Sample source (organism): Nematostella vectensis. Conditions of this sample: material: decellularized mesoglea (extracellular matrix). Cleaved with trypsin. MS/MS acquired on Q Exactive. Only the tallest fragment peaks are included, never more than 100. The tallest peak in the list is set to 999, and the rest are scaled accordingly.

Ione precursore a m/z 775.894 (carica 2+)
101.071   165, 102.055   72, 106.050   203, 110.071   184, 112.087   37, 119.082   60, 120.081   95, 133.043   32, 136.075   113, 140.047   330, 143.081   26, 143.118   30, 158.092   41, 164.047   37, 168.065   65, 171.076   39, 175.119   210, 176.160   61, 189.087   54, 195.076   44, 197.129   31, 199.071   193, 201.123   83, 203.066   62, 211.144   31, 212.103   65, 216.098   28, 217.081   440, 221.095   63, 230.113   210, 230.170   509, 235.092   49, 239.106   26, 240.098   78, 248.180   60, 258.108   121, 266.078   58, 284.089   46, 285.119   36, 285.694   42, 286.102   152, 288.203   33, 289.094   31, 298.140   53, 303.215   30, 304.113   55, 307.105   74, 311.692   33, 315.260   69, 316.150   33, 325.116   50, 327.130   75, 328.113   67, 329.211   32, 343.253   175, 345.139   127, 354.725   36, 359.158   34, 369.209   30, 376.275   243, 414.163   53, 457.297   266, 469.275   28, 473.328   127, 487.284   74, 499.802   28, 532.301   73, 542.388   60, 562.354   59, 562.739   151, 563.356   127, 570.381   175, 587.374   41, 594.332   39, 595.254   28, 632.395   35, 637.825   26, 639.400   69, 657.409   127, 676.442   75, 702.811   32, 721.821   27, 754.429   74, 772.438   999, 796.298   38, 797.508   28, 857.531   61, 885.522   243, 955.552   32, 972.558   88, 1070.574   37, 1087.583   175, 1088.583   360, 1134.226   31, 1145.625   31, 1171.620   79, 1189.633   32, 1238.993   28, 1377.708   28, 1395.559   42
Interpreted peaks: immonium Q = 101.071, immonium E = 102.055, y1 = 106.050, y2-H2O = 217.081, intact tag = 230.170, y2 = 235.092, int. SDT-H2O = 286.102, int. LSD-H2O = 298.140, int. SDT = 304.113, a1 = 315.260, int. LSD = 316.150, b1 = 343.253, y3-H2O = 345.139, int. TQE = 359.158, b2 = 457.297, a3 = 542.388, b3 = 570.381, b4-H2O = 639.400, b4 = 657.409, b5-H2O = 754.429, b5 = 772.438, a6 = 857.531, b6 = 885.522, b7 = 972.558, b8 = 1087.583
Peptide call: [+229.1629]-INLSDISDTQES
ID confidence: 0.99
Elemental formula: C61[13C]4H108N15[15N]O27 | Calculated mass: 1549.7674 Da | Explained intensity: 46% | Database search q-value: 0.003 | Source protein: Septin-type G domain-containing protein (NEMVEDRAFT_v1g83690, A7RJF9) | Observed mass: 1549.773 Da | Termini: one end was not made by the enzyme